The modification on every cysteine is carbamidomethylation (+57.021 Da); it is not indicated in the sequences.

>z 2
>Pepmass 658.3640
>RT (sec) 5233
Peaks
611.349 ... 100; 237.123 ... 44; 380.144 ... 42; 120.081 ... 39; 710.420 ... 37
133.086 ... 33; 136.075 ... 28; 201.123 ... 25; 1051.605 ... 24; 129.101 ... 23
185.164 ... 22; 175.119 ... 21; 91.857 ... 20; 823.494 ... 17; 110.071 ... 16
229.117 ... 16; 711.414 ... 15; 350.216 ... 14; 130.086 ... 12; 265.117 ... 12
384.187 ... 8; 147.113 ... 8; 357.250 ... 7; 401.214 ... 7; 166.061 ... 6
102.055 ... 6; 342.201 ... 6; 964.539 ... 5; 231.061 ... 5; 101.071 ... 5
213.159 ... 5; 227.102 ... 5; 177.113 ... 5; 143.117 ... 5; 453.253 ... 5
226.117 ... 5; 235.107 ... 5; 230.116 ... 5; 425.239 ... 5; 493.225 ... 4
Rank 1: TYDLLVPLPER - 99%
Modified residues: none | Chemical formula: C61H98N14O18 | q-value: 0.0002 | Taxon: Saccharomyces cerevisiae | Order not fixed by the main ion series: T1-Y2, P7-L8, P9-E10
Peak labels:
175.119: y1+
401.214: y3+
611.349: y5+
710.420: y6+
823.494: y7+
1051.605: y9+
265.117: b2+
380.144: b3+
493.225: b4+
384.187: y3-NH3+
237.123: a2+
185.164: int LV-CO
201.123: int DL-CO
213.159: int LV
227.102: int PE
229.117: int DL
342.201: int DLL
102.055: immonium E
136.075: immonium Y

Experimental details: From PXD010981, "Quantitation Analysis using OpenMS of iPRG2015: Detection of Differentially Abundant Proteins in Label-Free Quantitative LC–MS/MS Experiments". The sample comes from Saccharomyces cerevisiae. Benchmark study testing how statistical analysis affects the detection of differentially abundant proteins in label-free LC-MS/MS. Four samples with a constant yeast tryptic digest background were spiked with six proteins at different known amounts, and each sample was analysed in three acquisitions. This project holds the OpenMS analysis exported to mzTab. Sample details: strain: S288c (ATCC 204508); material: tryptic digest of whole cells with spiked-in protein digests; spike-in mixture: sample 1. Digestion of the proteins employed trypsin. Precursors were fragmented using HCD; instrument: Q Exactive.